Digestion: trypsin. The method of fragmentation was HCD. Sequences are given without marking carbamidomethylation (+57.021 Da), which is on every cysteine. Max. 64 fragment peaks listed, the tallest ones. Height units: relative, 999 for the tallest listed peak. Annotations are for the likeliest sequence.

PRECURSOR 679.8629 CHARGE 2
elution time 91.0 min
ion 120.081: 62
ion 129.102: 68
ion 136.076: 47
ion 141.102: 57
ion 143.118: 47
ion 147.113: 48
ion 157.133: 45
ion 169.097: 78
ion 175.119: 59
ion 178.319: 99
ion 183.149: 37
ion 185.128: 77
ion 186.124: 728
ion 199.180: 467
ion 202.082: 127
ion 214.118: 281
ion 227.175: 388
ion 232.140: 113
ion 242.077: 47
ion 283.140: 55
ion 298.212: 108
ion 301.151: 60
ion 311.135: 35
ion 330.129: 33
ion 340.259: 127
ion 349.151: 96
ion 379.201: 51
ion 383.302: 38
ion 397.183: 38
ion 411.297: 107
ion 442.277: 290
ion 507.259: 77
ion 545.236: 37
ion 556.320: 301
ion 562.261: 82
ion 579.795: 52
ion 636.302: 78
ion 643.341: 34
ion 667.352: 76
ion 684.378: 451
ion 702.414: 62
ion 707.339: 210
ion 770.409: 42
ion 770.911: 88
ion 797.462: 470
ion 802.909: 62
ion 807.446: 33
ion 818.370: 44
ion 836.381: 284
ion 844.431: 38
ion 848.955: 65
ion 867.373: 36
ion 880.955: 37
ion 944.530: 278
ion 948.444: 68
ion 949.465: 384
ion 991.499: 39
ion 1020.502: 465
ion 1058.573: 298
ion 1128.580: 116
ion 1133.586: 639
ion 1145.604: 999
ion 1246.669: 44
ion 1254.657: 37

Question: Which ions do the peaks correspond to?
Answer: y1 175.119, y2 232.140, y4 442.277, y5 556.320, y6 684.378, y7 797.462, y8 944.530, y9 1058.573, y10 1145.604, b2 214.118, b3 301.151, b5 562.261, y6-NH3 667.352, y10-NH3 1128.580, b3-H2O 283.140, b4-H2O 397.183, b5-NH3 545.236, a2 186.124, int. SN 202.082, int. SNF 349.151, immonium F 120.081

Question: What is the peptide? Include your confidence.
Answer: {"NVSNFLQNPLGR": 0.99}